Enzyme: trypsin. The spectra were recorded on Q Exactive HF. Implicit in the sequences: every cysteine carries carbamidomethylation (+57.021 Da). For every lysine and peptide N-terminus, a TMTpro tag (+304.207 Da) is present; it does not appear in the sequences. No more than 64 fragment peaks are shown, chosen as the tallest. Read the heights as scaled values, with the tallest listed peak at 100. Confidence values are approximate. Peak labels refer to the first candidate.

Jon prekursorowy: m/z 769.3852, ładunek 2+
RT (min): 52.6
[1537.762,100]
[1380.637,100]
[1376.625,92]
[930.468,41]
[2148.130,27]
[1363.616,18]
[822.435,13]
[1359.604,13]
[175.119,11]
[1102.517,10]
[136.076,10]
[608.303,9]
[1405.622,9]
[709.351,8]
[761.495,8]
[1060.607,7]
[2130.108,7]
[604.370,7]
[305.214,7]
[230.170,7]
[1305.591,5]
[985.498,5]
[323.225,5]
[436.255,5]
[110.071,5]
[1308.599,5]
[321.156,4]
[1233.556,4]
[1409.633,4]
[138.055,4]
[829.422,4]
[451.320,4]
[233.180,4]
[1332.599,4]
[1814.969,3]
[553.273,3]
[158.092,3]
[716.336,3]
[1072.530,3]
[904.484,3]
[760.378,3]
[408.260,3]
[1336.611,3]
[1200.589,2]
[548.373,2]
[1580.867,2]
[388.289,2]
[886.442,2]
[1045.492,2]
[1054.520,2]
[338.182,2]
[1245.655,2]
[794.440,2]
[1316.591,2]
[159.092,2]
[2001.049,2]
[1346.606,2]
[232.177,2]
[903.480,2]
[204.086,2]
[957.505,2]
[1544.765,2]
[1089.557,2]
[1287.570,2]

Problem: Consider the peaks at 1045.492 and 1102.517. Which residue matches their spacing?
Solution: Here the gap is 57.025, a match for glycine (G) with its residue mass of 57.021.

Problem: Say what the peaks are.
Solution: y1 = 175.12; y2 = 338.18; y4 = 553.27; y5 = 716.34; y6 = 829.42; y7 = 930.47; y8 = 1045.49; y9 = 1102.52; b1 = 436.26; b3 = 608.30; b4 = 709.35; b5 = 822.44; b6 = 985.50; b7 = 1072.53; b8 = 1200.59; y1-NH3 = 158.09; y2-NH3 = 321.16; b7-H2O = 1054.52; a1 = 408.26; a5 = 794.44; a6 = 957.51; precursor-H2O^2+ = 760.38; precursor = 1537.76; immonium Y = 136.08; intact tag = 305.21

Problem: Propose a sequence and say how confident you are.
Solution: MGDTLYSQYR
Confidence in the match: 99%
Also possible: none found